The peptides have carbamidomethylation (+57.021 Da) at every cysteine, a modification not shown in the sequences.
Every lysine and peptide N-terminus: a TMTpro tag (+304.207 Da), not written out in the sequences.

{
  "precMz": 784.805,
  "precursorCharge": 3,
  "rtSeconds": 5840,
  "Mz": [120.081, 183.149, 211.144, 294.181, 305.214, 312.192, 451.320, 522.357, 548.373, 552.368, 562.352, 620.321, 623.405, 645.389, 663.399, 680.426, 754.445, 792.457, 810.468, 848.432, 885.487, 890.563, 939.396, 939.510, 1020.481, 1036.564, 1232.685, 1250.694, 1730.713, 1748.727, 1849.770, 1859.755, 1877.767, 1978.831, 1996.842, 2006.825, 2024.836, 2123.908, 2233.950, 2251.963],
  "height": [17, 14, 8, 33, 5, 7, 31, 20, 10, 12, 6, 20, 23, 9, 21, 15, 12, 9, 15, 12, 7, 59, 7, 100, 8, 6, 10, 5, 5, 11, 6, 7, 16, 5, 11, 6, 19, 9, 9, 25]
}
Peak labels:
120.081	imm F
183.149	int PL-CO
211.144	int PL
294.181	int PLT-H2O
305.214	whole tag
312.192	int PLT
451.320	y1
552.368	y2
562.352	b3
645.389	b4-H2O
663.399	b4
680.426	y3
792.457	b5-H2O
810.468	b5
890.563	y5
939.510	b6
1036.564	b7
1232.685	b9-H2O
1250.694	b9
Peptide candidates:
1) GSLTFEPLTLVPIQTK - almost certain
PTMs: only the fixed ones | Formula: C97[13C]14H184N20[15N]4O30 | Calculated mass: 2351.3961 Da | Intensity explained: 61% | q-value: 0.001 | Source protein: Xaa-Pro aminopeptidase 1 (Xpnpep1, O54975) | Protein positions: 555-570 | Species: Rattus norvegicus | Residues whose order the peaks leave open: G1-L3, L8-T9, L10-V11, P12-I13

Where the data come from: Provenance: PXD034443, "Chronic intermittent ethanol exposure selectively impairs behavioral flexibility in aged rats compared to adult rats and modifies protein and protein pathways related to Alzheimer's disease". The sample analysed here came from Rattus norvegicus. Experimental condition: material: hippocampus; time: aged (70 weeks old at start); tmt mix: ethanol gavage and water gavage rats; fraction: 19. Proteolysis was carried out with trypsin. Spectrometer: Q Exactive HF.